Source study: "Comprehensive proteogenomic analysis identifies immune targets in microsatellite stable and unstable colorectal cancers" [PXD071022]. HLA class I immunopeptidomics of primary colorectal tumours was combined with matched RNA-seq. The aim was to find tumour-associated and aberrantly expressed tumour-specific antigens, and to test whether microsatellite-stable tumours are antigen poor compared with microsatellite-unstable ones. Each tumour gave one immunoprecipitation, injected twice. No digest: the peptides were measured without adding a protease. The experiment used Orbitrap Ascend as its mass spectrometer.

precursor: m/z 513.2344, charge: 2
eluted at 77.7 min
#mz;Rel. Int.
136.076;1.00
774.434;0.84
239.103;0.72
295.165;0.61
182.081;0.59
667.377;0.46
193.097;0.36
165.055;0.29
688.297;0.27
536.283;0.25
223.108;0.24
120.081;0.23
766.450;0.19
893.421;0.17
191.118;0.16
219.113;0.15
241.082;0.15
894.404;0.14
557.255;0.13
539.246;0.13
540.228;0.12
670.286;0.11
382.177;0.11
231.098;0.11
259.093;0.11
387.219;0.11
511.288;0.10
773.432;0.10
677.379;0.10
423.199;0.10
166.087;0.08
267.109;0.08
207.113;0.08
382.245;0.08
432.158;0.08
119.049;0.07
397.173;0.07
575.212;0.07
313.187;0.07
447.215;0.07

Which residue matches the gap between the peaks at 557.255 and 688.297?
Delta = 131.042; match: methionine (M) (residue mass 131.040).

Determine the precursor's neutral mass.
The m/z less the proton mass (1.00728), all multiplied by 2, is 1024.454 Da.

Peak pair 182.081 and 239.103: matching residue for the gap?
Taking the difference yields 57.022, in agreement with glycine (G), residue mass 57.021.

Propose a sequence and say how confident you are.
{"QAIEDMVGY": "99%"}

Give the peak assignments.
136.076,Imm-Y
182.081,y1
239.103,y2
313.187,b3
539.246,b5-H2O
540.228,b5-NH3
557.255,b5
670.286,b6-H2O
688.297,b6
Likely interfering peptide: EEVGVEHLL/2 at m/z 512.77, with b2 259.093, y3 382.245, y4 511.288, y6 667.377, y7 766.450